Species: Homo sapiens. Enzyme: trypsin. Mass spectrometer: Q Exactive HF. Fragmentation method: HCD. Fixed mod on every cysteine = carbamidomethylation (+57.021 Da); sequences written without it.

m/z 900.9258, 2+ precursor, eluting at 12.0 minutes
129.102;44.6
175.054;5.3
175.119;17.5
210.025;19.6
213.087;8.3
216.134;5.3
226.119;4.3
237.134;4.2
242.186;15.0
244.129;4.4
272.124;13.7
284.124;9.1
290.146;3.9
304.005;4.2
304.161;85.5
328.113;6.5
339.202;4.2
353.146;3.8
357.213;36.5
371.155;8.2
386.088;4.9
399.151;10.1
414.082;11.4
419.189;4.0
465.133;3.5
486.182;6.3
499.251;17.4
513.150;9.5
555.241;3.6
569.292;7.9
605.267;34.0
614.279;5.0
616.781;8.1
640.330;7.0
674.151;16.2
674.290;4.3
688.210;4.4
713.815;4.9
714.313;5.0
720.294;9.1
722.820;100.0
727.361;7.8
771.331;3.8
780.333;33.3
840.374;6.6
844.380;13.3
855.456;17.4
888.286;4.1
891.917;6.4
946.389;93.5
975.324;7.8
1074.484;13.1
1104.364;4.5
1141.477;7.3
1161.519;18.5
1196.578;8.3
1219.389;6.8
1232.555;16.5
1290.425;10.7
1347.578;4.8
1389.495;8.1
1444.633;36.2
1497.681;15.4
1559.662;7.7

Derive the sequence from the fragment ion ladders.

Converting the precursor at m/z 900.9258 (2+) to neutral mass gives 1799.837 Da.

y series, read from the C-terminus, beginning at water plus a proton (19.018):
y1 175.119: +156.101 = R
y2 304.161: +129.042 = E
y3 419.189: +115.028 = D
y4 605.267: +186.078 = W
y5 720.294: +115.027 = D
y7 946.389: +226.095 = tentatively E + P, order unknown
y8 1074.484: +128.095 = K
y9 1161.519: +87.035 = S
y10 1232.555: +71.036 = A
y11 1347.578: +115.023 = D
y12 1444.633: +97.055 = P
y13 1559.662: +115.029 = D
Spacing between the final y ion and MH+: 241.18 = tentatively K + L/I, order unknown

b series, N-terminal residue first, counted from a proton (1.007):
b2 242.186: +241.179 = tentatively K + L/I, order unknown
b3 357.213: +115.027 = D
b5 569.292: +212.079 = tentatively D + P, order unknown
b6 640.330: +71.038 = A
b7 727.361: +87.031 = S
b8 855.456: +128.095 = K
b? 1196.578: +341.122 = a gap of unknown composition
b? 1497.681: +301.103 = tentatively D + W, order unknown
Step from the last b ion to MH+ less water: 285.15 = tentatively E + R, or V + W, order unknown

Sequence with mass gaps: [241.179 Da]DPDASK[226.095 Da]DWDER.

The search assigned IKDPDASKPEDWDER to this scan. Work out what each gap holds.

IK accounts for the 241.179 gap (calc. 241.179).
PE accounts for the 226.095 gap (calc. 226.095).
The whole peptide comes to 1799.833 Da, against 1799.837 measured.

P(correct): 0.99
Labelled peaks: 175.119 is y(1), 213.087 is int DP, 216.134 is int SK, 242.186 is b(2), 244.129 is int KD, 284.124 is int PDA, 304.161 is y(2), 328.113 is int DPD, 339.202 is b(3)-H2O, 357.213 is b(3), 371.155 is int PDAS, 399.151 is int DPDA, 419.189 is y(3), 499.251 is int PDASK, 569.292 is b(5), 605.267 is y(4), 616.781 is y(10)++, 640.330 is b(6), 674.290 is y(11)++, 713.815 is y(12)-H2O++, 714.313 is y(12)-NH3++, 720.294 is y(5), 722.820 is y(12)++, 727.361 is b(7), 771.331 is y(13)-H2O++, 780.333 is y(13)++, 844.380 is y(14)++, 855.456 is b(8), 891.917 is precursor-H2O++, 946.389 is y(7), 1074.484 is y(8), 1161.519 is y(9), 1196.578 is b(11), 1232.555 is y(10), 1347.578 is y(11), 1444.633 is y(12), 1497.681 is b(13), 1559.662 is y(13)